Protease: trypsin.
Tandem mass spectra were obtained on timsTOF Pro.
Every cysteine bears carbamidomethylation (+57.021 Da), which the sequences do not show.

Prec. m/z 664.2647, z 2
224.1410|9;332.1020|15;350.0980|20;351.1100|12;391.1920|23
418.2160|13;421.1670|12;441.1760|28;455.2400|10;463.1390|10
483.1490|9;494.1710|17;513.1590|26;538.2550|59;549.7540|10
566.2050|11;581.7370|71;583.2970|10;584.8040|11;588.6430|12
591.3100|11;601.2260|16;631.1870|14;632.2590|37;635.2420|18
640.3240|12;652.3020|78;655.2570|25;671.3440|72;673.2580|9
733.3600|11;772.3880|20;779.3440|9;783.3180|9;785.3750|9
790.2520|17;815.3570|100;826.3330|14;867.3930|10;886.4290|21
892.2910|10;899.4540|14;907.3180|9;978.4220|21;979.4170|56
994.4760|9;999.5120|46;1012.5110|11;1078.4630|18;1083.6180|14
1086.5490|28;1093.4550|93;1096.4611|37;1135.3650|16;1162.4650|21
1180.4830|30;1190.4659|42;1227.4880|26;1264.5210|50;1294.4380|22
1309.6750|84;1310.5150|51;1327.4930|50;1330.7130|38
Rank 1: M[Oxidation]SDYYNFSER
Certainty: almost certain
Other contenders: none
Elemental formula: C57H78N14O21S
Calculated monoisotopic mass: 1326.5187 Da
Error: -2.9 ppm
Backbone bonds with an ion: 7 of 9
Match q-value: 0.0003
Precursor neutral mass: 1326.515 Da
Ion assignments: 391.1920 (y3), 538.2550 (y4), 652.3020 (y5), 815.3570 (y6), 978.4220 (y7), 1093.4550 (y8), 1180.4830 (y9), 350.0980 (b3), 513.1590 (b4), 790.2520 (b6), 1162.4650 (y9-H2O), 581.7370 (y9-H2O^2+), 632.2590 (prec-CH4SO^2+), 655.2570 (prec-H2O^2+), 441.1760 (int YYN)